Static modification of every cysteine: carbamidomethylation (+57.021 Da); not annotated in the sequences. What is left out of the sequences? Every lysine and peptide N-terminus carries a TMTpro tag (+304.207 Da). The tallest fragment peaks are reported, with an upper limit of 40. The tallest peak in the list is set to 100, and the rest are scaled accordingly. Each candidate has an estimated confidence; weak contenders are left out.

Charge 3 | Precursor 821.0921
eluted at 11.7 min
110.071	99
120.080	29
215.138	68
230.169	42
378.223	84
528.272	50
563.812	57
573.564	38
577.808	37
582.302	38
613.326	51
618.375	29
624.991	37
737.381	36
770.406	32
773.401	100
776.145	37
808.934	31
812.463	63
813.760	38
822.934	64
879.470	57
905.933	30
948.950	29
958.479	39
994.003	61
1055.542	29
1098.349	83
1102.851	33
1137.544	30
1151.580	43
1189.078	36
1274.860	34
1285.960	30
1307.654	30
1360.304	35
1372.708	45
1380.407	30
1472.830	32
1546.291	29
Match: unassigned
Observed mass: 2460.254 Da

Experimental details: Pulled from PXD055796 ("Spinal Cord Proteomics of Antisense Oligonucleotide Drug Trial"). Taxonomy: Homo sapiens. Cleaved with trypsin. The peptide ions were fragmented by HCD; the mass spectrometer was Orbitrap Astral.